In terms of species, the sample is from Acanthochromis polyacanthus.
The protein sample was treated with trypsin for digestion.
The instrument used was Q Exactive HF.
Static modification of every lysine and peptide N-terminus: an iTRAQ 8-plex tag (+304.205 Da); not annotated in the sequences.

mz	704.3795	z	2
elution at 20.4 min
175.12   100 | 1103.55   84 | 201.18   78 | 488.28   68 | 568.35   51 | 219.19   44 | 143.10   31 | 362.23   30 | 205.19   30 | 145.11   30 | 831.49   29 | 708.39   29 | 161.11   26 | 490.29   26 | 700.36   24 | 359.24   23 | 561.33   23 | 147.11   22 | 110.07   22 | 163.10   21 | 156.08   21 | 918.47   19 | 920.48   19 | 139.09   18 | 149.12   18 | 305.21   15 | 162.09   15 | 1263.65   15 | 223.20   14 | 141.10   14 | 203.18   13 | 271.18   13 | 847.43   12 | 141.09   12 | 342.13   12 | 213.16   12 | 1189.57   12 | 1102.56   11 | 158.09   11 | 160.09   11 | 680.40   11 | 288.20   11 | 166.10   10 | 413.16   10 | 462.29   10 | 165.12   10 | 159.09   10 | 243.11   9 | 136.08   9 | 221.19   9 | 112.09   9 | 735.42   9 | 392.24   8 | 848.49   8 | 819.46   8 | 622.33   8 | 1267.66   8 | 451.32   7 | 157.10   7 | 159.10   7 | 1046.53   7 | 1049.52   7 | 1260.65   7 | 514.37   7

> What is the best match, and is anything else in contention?
GQAFPDEALR
Assignment confidence: near certain, 99%
Other candidates: none

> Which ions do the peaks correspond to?
175.12 y1; 488.28 y4; 362.23 b1; 708.39 b4; 490.29 b2; 700.36 y6; 359.24 y3; 561.33 b3; 918.47 y8; 920.48 b6; 271.18 y2-NH3; 847.43 y7; 342.13 int PDE; 158.09 y1-NH3; 680.40 a4; 288.20 y2; 413.16 int PDEA; 462.29 a2; 112.09 immonium R-NH3; 1046.53 y9; 1049.52 b7

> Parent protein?
Thioredoxin-related transmembrane protein 1 (A0A3Q1FNQ6), residues 296 to 305.

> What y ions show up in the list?
y1, y2, y3, y4, y6, y7, y8 and y9.

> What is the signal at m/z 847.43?
The ion y7 accounts for m/z 847.43: the last 7 residues (FPDEALR), charge 1+.